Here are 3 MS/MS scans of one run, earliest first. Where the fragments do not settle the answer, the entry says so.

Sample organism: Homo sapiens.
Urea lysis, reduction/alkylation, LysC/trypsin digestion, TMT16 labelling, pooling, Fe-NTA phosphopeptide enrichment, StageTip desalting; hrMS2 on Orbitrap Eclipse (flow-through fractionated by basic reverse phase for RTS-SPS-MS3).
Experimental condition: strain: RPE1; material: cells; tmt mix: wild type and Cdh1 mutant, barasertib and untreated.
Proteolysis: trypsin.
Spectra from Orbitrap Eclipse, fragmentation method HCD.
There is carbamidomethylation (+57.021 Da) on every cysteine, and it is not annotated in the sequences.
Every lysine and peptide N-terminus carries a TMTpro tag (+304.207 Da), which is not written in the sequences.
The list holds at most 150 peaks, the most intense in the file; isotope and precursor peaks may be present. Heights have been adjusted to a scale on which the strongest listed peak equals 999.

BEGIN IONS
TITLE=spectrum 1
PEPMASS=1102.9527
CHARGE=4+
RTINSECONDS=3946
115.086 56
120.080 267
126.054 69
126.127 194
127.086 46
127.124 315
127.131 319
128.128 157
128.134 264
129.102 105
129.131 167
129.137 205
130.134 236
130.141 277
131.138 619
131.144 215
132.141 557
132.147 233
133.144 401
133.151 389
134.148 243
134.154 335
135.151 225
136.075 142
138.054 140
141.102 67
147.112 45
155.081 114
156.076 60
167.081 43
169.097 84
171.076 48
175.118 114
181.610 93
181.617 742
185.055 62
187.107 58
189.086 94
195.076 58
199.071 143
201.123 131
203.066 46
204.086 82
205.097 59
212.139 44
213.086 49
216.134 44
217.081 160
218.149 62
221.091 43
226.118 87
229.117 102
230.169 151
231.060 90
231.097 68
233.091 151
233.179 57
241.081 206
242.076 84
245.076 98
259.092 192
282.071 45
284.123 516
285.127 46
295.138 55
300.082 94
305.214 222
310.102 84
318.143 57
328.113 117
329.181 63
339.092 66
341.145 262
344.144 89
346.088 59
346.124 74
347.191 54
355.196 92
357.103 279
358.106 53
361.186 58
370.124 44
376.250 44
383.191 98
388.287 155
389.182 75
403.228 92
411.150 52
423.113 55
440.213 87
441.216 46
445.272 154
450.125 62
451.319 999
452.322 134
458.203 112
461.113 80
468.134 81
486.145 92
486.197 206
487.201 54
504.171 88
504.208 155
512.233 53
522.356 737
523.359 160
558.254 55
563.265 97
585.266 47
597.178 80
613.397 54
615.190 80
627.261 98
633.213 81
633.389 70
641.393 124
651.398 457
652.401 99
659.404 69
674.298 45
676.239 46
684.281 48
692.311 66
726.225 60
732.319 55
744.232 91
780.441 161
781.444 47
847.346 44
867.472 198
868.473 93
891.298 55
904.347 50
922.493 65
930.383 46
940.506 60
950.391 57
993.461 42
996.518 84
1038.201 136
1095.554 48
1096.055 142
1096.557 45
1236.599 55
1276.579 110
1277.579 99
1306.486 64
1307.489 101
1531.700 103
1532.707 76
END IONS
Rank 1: none found

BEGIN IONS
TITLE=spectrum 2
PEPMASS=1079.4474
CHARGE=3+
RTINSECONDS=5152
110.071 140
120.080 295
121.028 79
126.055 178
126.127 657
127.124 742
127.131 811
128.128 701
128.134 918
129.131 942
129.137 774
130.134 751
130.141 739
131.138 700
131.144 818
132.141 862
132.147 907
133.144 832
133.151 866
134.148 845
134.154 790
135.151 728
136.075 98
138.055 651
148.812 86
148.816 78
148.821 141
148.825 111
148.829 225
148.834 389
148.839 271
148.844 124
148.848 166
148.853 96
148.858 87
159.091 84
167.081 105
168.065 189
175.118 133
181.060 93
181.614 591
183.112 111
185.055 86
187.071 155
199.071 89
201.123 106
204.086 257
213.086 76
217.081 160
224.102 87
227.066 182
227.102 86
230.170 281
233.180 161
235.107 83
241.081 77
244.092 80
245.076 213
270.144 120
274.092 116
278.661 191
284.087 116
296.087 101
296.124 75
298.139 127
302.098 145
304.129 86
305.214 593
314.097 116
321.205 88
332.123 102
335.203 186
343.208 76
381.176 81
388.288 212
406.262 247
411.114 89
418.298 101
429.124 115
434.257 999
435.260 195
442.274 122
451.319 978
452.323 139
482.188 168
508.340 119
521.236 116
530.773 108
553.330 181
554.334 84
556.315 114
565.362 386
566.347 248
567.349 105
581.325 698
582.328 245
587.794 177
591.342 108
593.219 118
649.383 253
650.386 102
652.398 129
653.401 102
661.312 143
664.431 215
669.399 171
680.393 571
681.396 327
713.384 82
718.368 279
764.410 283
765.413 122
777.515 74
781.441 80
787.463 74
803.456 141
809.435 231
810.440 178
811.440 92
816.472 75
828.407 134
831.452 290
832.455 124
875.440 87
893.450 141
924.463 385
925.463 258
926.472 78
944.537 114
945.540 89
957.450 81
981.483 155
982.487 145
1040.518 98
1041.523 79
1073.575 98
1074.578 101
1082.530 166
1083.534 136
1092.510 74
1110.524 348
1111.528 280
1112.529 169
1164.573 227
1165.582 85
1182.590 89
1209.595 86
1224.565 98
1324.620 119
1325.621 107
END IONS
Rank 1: unassigned

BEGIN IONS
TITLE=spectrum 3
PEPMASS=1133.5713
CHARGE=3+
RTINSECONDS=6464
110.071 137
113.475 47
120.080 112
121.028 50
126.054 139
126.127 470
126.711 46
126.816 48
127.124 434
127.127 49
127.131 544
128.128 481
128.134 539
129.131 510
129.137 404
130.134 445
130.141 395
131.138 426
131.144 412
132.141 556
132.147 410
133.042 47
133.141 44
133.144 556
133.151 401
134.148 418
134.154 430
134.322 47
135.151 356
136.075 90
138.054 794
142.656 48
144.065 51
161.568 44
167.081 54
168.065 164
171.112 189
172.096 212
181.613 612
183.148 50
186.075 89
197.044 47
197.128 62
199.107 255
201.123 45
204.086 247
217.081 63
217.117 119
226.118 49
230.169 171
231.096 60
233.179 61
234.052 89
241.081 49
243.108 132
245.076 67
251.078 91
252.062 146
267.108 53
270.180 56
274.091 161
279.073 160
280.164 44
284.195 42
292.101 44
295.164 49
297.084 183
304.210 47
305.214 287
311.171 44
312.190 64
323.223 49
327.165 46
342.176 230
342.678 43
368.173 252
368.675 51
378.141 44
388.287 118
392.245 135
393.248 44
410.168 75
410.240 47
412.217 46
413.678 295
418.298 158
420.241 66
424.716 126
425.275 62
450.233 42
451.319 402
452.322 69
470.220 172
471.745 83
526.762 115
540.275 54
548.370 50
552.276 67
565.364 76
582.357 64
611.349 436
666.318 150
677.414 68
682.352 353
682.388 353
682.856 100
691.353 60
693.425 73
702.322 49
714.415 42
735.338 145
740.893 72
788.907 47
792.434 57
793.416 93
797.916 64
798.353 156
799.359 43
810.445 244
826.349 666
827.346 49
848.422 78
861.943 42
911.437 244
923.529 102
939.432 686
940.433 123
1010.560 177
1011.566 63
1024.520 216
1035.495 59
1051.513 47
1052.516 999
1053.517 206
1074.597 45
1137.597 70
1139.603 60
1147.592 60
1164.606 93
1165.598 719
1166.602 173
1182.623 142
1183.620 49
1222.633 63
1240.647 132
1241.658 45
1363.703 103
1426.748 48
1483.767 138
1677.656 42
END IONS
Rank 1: not identified